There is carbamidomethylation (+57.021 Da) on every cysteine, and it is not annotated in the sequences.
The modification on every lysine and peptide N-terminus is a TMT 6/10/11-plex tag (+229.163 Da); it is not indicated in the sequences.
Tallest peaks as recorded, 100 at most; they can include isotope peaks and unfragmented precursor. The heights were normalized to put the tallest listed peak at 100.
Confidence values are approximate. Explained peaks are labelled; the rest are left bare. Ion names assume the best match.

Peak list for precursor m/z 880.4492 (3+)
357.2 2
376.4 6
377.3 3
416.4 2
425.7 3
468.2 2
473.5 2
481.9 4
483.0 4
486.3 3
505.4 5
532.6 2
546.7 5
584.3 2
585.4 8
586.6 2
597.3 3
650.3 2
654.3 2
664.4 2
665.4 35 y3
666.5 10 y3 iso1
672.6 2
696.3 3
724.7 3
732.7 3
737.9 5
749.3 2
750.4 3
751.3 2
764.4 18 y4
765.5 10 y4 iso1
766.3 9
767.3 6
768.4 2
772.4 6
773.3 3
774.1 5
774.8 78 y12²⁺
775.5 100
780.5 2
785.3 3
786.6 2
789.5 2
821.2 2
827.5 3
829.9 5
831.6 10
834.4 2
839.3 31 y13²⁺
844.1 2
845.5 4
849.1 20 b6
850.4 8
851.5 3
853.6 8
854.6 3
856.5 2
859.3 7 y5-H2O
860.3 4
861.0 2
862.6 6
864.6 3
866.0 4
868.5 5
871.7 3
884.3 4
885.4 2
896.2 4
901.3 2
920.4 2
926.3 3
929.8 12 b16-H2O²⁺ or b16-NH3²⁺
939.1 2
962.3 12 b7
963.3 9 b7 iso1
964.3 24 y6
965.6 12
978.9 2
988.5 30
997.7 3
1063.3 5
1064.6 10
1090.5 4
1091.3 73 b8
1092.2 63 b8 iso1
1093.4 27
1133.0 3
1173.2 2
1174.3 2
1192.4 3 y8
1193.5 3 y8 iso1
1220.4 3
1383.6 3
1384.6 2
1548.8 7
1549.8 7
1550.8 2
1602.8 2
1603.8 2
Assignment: M[Oxidation]TANSVLEPGN[Deamidated]SEVSLVCEK 65%; M[Oxidation]TAN[Deamidated]SVLEPGNSEVSLVCEK 5%
Localization is not certain.
Measured neutral mass: 2638.326 Da

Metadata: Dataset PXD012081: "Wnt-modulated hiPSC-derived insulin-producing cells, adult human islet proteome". Derived from Homo sapiens. Conditions of this sample: run type: fraction series; material: hiPSC-derived pancreatic endocrine cells and adult pancreatic islets (mixed in TMT pool); extract: basic pH reversed-phase peptide fraction. The protease here was trypsin. Acquisition: CID on Orbitrap Fusion. Low-resolution MS/MS; allow 0.5 m/z on fragment masses.